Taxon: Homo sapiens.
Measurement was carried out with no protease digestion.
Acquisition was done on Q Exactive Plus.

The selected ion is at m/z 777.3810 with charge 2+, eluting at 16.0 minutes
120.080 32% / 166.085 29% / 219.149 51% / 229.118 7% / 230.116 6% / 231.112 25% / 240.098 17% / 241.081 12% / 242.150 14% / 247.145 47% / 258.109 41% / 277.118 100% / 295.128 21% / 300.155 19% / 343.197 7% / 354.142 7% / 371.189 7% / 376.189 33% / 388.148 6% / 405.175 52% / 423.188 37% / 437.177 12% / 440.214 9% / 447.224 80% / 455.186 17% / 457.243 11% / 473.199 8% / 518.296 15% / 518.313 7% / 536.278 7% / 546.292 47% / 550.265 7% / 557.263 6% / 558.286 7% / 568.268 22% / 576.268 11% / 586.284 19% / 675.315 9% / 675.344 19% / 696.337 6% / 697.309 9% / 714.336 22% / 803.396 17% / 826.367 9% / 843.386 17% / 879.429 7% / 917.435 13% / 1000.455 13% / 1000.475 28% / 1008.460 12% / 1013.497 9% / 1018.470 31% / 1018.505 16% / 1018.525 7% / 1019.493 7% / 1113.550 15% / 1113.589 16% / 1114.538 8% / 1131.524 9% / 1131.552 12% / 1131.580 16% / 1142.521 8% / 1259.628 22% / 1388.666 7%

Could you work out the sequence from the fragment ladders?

The precursor is at m/z 777.3810, its charge is 2+, and its neutral mass is 1552.747 Da.

y ions: C-terminus first, starting mass water plus a proton (19.018):
y1 166.085: +147.067 = F
y2 295.128: +129.043 = E
y3 423.188: +128.060 = Q
y4 536.278: +113.090 = L/I
y(n) 879.429: +343.151 = a stretch that the mass alone does not identify
y(n) 1008.460: +129.031 = E
Last y ion to MH+: 545.29 = a stretch that the mass alone does not identify

b ions read from the N-terminal end; the starting point is a proton (1.007):
b2 247.145: +246.138 = tentatively F + V, order unknown
b3 376.189: +129.044 = E
b4 447.224: +71.035 = A
b5 546.292: +99.068 = V
b6 675.344: +129.052 = E
b7 803.396: +128.052 = Q
b8 917.435: +114.039 = N
b9 1018.470: +101.035 = T
b11 1259.628: +241.158 = tentatively L/I + Q, order unknown
b12 1388.666: +129.038 = E
From the final b ion to the full peptide (MH+, water subtracted): 147.08 = F

Combined: (246.138 Da)EAVEQNTLQEF. These steps give only the mass of each gap. L stands for leucine or isoleucine, which have the same mass.

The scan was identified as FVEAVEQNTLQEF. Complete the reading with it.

FV weighs 246.137, for the gap of 246.138.
Peptide mass: 1552.741 Da (calculated).

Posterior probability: 99%
Assigned peaks:
120.080 → immonium F
166.085 → y1
219.149 → a2
229.118 → int VE
230.116 → int EQ-CO
240.098 → int EQ-H2O
242.150 → int LQ
247.145 → b2
258.109 → int EQ
277.118 → y2-H2O
295.128 → y2
300.155 → int VEA
343.197 → int TLQ
371.189 → int LQE
376.189 → b3
405.175 → y3-H2O
423.188 → y3
447.224 → b4
457.243 → int QNTL
473.199 → int EQNT
518.296 → a5
536.278 → y4
546.292 → b5
675.344 → b6
803.396 → b7
879.429 → y7
917.435 → b8
1000.475 → b9-H2O
1008.460 → y8
1018.470 → b9
1113.550 → b10-H2O
1114.538 → b10-NH3
1131.580 → b10
1259.628 → b11
1388.666 → b12